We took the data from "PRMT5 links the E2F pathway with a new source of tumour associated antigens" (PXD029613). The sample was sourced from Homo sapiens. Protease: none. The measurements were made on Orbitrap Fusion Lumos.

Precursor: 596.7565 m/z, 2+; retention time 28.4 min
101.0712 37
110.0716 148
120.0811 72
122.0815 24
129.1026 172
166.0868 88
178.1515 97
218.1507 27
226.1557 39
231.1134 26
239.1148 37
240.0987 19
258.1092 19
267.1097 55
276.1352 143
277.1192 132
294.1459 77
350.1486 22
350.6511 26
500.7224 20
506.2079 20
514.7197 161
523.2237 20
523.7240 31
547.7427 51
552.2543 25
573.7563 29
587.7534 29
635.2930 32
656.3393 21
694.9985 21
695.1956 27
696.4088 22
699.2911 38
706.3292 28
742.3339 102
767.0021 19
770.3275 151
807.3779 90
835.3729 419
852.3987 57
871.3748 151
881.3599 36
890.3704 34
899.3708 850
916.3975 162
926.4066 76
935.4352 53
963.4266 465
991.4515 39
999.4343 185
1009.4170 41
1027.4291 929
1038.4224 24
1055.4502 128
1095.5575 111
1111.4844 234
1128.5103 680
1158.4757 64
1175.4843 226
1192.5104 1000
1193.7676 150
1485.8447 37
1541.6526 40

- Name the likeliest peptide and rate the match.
  HEREM[+15.9949]AEQF, probability 0.99

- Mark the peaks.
  1192.5104,parent
1027.4291,b8
899.3708,b7
963.4266,b8-64
835.3729,b7-64
999.4343,a8
770.3275,b6
871.3748,a7
110.0716,imm(H)
276.1352,y2-18
277.1192,y2-17
1055.4502,y8
742.3339,a6
166.0868,y1
294.1459,y2
926.4066,y7
120.0811,imm(F)
267.1097,b2
1009.4170,b8-18
991.4515,y8-64
699.2911,b5
101.0712,imm(Q)
239.1148,a2
881.3599,b7-18
635.2930,b5-64
587.7534,parent-18(2+)
706.3292,b6-64
552.2543,b4
1038.4224,y8-17
350.1486,b5(2+)

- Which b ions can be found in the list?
  b2, b4, b5, b6, b7 and b8.